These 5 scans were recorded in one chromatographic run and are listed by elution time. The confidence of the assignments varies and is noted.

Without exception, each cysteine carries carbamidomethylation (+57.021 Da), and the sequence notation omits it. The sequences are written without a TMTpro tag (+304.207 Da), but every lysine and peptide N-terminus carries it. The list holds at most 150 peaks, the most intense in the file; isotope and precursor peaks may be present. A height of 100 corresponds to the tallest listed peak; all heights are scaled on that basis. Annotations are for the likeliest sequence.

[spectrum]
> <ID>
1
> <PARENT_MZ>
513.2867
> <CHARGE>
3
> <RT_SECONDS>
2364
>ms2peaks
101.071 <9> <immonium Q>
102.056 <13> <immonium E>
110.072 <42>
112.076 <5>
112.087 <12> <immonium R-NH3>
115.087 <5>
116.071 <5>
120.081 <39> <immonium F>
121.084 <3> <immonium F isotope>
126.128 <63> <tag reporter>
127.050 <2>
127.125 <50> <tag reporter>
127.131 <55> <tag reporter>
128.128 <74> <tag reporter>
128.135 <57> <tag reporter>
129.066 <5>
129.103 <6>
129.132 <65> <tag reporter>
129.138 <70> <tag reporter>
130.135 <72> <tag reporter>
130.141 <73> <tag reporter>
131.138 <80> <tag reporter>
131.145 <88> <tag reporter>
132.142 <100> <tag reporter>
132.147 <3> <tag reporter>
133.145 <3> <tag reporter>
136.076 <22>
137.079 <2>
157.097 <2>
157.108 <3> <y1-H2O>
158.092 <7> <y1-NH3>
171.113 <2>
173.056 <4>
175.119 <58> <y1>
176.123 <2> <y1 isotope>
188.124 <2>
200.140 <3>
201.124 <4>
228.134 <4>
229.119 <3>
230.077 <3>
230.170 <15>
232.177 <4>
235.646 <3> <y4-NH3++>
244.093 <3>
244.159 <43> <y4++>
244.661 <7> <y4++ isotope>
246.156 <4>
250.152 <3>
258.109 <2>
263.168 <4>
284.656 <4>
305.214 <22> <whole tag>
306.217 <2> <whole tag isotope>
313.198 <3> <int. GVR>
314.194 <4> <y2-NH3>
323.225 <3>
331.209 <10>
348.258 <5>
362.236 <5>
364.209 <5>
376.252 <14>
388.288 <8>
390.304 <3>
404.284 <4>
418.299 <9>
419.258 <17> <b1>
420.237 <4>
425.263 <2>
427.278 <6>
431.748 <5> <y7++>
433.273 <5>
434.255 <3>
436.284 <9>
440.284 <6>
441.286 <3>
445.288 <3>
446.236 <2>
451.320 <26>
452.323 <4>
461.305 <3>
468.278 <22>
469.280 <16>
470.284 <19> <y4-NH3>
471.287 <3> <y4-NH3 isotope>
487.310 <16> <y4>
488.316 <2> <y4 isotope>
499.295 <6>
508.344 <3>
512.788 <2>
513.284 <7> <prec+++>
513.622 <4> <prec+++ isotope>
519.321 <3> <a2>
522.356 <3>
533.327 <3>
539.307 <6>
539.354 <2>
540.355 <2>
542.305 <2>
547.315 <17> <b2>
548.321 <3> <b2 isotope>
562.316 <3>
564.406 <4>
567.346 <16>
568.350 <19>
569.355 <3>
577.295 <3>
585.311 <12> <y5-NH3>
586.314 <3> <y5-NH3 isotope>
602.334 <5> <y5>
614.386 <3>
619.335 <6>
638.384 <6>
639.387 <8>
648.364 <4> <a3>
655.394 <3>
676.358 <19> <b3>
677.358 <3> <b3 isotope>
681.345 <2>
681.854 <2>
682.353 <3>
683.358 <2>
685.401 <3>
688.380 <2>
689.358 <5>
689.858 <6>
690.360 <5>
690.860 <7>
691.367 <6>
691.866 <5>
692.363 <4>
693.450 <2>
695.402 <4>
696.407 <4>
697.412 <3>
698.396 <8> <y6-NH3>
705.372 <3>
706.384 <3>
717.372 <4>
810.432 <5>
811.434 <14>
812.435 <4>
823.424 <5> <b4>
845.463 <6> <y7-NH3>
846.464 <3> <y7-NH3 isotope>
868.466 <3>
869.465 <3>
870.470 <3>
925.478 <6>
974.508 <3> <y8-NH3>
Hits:
1. NQEFLDGVRR, probability 95%
Precursor mass error: +3.2 ppm | Bonds covered: 7 of 9 | Residues the ladder does not order: G7-R9

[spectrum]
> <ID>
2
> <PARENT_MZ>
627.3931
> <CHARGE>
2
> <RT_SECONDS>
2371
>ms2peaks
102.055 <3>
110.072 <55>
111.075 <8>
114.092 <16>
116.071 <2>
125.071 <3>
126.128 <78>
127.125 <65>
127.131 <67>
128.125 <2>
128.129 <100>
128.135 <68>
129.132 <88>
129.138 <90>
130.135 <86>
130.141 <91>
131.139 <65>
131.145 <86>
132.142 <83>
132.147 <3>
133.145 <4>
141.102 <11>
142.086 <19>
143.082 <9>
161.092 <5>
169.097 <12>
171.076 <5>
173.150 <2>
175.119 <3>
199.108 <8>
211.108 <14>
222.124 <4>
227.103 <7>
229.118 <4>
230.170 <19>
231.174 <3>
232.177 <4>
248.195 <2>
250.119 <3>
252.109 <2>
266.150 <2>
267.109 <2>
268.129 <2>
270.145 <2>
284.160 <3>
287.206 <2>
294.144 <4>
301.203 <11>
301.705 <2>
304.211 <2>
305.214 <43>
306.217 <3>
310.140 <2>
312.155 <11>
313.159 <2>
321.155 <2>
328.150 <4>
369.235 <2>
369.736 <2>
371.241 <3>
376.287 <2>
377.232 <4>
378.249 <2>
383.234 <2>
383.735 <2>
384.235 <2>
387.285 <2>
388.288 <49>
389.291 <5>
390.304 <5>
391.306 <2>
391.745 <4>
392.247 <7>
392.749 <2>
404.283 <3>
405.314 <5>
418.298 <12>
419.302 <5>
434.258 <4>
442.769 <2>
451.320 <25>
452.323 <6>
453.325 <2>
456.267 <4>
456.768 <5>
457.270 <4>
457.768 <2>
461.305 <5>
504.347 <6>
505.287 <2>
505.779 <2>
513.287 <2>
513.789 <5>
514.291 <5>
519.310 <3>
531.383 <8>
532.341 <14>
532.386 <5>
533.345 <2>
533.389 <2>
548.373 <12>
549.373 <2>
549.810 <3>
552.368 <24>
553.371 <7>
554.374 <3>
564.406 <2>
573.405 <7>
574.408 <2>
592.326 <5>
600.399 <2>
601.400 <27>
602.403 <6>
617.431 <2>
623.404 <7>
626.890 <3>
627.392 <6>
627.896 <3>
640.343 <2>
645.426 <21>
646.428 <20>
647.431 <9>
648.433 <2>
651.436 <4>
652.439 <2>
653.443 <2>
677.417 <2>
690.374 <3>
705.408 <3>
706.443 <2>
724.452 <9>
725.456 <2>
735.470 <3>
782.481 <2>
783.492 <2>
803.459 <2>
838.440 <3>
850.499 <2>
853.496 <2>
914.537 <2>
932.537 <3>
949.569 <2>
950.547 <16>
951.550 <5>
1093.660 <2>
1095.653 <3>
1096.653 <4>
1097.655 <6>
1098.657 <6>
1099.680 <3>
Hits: none found

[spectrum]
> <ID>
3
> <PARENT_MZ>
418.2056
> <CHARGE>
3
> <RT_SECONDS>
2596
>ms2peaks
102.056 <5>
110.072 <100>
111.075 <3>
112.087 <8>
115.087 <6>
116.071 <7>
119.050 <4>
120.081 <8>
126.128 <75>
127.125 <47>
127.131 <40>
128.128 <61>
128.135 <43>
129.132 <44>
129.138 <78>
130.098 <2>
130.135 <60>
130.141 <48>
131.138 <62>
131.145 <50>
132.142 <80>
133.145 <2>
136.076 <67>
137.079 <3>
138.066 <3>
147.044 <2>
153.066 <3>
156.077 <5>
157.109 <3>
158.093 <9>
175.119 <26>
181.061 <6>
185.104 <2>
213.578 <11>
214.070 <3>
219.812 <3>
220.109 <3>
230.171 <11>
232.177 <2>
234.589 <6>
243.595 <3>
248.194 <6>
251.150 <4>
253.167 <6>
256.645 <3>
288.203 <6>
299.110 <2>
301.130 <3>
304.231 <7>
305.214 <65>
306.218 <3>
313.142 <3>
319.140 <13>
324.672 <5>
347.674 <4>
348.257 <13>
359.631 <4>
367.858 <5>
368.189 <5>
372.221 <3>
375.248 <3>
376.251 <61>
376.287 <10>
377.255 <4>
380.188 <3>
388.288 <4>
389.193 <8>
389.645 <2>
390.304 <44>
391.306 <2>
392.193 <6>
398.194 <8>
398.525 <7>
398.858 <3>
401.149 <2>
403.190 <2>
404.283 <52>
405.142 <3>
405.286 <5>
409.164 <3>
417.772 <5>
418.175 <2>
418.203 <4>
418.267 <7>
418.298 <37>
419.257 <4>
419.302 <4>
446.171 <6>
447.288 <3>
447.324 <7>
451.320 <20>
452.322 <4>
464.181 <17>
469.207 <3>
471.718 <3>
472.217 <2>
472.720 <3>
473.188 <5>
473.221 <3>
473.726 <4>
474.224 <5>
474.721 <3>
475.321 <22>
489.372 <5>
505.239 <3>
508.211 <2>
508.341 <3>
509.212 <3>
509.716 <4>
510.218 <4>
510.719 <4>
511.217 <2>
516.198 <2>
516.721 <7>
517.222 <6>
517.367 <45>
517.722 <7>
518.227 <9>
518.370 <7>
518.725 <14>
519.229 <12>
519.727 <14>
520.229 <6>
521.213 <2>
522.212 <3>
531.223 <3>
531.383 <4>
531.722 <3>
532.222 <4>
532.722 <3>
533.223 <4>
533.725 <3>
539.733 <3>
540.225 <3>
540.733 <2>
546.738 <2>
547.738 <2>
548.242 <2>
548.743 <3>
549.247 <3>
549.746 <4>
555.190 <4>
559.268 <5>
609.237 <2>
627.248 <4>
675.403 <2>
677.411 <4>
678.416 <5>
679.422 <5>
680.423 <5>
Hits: no reliable match

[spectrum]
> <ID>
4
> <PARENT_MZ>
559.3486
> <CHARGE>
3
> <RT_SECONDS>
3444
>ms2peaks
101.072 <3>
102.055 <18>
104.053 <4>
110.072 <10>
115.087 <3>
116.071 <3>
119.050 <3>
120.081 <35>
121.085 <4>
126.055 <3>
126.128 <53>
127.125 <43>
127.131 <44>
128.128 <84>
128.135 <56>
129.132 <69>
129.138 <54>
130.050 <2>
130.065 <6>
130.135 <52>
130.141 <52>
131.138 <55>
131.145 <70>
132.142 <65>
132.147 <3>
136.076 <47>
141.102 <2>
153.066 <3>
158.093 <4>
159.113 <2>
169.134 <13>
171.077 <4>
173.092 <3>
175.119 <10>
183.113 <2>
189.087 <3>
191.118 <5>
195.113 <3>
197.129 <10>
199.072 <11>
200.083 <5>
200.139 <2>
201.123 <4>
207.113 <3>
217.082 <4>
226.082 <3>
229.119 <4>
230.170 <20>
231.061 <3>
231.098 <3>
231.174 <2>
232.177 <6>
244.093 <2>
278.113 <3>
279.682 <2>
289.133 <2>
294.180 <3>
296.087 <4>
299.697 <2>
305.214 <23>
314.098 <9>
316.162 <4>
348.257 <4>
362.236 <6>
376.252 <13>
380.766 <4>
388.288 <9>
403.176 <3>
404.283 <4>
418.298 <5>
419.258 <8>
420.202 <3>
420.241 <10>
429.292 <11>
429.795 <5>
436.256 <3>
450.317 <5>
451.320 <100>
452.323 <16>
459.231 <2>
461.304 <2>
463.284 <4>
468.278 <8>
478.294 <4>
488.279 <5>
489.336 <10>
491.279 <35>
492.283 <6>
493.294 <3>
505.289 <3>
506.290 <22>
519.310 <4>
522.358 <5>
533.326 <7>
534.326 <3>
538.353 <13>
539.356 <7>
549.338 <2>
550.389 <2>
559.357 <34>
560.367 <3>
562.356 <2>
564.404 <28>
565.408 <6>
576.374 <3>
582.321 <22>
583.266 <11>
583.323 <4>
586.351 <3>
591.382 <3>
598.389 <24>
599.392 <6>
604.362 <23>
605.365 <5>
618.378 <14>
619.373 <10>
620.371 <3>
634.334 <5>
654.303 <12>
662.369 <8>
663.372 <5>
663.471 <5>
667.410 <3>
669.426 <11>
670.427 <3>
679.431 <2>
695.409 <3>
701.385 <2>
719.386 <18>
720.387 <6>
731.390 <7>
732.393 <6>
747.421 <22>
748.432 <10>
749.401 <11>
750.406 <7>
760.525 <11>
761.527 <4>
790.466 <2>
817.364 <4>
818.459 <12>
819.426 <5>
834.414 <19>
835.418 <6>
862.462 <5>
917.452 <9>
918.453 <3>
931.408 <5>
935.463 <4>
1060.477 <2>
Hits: none found
Seems to contain ions of: NSLENYAYNMR, charge 3, m/z 560.28; its peaks: y1 175.119, y3 420.202, b2 506.290, y4 583.266, b3 619.373, y5 654.303, y6 817.364, b5 862.462, y7 931.408

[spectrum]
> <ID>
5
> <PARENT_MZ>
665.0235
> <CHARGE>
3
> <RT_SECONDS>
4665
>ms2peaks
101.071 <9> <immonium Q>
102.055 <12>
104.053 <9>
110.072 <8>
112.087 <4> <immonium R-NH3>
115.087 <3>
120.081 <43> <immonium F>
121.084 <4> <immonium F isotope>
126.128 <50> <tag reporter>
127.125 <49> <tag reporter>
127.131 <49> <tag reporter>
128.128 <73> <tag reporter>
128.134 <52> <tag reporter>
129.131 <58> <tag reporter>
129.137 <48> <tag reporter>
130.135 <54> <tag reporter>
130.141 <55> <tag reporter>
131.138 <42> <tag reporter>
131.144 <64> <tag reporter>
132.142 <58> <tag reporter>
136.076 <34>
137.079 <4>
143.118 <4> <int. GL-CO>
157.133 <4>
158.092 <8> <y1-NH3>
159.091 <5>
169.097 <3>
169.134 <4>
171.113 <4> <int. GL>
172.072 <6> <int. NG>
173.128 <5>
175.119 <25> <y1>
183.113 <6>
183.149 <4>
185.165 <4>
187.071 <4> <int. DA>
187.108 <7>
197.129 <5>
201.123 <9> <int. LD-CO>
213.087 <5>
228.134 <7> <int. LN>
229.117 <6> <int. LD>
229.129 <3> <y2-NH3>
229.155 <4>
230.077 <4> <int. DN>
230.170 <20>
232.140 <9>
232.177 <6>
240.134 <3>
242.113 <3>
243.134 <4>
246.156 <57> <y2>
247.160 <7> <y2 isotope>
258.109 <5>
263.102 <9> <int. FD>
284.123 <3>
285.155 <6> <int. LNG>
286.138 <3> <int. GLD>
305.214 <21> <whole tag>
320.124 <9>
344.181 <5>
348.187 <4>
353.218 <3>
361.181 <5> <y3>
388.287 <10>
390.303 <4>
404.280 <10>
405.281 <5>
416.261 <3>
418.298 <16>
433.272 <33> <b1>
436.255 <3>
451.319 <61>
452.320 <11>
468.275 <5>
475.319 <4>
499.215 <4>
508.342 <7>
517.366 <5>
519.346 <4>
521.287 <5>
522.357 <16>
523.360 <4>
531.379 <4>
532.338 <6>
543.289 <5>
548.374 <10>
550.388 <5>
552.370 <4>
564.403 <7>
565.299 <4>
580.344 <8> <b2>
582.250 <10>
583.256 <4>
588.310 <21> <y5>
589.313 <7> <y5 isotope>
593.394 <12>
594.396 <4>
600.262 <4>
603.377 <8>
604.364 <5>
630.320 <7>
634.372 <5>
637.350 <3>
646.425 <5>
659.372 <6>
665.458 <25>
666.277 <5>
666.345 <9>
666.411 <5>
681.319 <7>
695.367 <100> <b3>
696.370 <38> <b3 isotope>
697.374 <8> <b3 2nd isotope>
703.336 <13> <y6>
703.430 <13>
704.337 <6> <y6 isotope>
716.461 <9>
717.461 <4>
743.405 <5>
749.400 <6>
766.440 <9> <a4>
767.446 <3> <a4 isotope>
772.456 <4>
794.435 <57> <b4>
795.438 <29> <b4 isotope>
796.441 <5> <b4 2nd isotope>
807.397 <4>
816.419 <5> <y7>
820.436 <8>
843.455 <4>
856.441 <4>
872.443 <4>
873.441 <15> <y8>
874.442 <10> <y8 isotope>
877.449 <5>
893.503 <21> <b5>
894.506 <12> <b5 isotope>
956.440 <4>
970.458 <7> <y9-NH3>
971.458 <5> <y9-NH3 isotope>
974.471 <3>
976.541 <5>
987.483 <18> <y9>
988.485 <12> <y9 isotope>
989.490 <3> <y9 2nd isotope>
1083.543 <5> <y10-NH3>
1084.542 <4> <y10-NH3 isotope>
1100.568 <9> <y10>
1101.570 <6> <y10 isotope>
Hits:
1. QFDVVLNGLDNLDAR, probability 90%
Precursor mass error: -5.7 ppm | Bonds covered: 13 of 14 | Residues the ladder does not order: N11-L12

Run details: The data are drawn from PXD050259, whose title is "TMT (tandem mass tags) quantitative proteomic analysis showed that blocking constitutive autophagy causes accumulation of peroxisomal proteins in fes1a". Sample origin: Arabidopsis thaliana. The sample was digested using trypsin. These are HCD spectra acquired on Q Exactive HF.